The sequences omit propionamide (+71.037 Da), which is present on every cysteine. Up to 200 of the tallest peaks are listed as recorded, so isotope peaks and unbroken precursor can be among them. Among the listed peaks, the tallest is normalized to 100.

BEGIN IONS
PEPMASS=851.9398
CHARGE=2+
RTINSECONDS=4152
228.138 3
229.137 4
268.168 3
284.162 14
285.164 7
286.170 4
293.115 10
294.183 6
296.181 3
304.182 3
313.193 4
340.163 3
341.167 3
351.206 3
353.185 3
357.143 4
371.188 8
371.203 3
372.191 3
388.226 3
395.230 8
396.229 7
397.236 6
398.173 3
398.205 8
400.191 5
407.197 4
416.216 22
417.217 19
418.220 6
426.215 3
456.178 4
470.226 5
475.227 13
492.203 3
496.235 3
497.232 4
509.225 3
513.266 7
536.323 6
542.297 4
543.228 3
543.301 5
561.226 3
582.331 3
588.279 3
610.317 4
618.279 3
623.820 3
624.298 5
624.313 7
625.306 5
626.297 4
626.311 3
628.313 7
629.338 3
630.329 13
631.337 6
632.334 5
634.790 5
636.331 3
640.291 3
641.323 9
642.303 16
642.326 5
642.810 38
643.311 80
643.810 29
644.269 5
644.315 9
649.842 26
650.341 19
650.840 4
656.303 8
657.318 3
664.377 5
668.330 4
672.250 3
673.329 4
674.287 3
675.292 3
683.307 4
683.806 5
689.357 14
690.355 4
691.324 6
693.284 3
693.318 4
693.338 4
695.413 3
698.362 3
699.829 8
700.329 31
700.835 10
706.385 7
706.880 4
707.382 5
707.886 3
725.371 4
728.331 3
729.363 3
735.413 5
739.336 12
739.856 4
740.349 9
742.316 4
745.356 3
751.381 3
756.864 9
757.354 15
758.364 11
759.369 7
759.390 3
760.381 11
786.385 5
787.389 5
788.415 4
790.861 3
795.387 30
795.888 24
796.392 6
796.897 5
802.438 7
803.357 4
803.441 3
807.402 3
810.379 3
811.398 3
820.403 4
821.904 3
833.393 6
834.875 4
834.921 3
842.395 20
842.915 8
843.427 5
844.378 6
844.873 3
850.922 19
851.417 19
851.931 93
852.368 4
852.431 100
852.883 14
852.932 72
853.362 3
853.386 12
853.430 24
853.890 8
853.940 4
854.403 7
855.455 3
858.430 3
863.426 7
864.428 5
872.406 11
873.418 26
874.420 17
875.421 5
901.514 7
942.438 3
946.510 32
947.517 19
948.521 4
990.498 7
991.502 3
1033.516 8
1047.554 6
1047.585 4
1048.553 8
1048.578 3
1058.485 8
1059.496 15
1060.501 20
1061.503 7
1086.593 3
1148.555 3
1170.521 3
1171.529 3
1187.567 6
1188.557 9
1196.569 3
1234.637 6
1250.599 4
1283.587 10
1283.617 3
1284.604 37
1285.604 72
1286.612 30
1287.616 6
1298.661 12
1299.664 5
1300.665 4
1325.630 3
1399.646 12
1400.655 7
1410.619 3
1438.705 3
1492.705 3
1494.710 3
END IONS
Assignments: 268.168 b3+ | 470.226 b5+ | 536.323 y4+ | 628.313 a6+ | 656.303 b6+ | 664.377 y5+ | 735.413 y6+ | 739.336 b7-H2O+ | 757.354 b7+ | 786.385 y14-H2O++ | 795.387 y14++ | 795.888 y14++ 13C | 796.392 y14++ 13C2 | 796.897 y14++ 13C3 | 842.915 p-H2O++ | 843.427 p-NH3++ | 851.931 p++ | 852.431 p++ 13C | 852.932 p++ 13C2 | 853.430 p++ 13C3 | 854.403 b8+ | 946.510 y8+ | 947.517 y8+ 13C | 948.521 y8+ 13C2 | 1047.554 y9+ | 1492.705 y13+
Proposed sequence: LPGSDWTPNAQFITR
Confidence: fairly confident, 85%
Close rivals: other (doubtful, 15%)
Theoretical neutral mass: 1701.8475 Da; Mass error: +10.3 ppm; Intensity explained: 27%; Bonds covered: 10 of 14; Protein match: Methionine--tRNA ligase, cytoplasmic (MARS1, P56192); Position in protein: 469-483; Peptide ends: one end was not made by the enzyme; Order not shown by the fragments: S4-D5, F12-R15

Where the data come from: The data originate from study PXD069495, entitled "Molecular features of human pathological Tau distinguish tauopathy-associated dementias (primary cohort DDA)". Origin (species): Homo sapiens. Recorded for this sample: material: cerebral cortex; clinical group: chronic traumatic encephalopathy; extract: sarkosyl-insoluble fraction. Cleavage enzyme: trypsin. Measured on timsTOF Pro.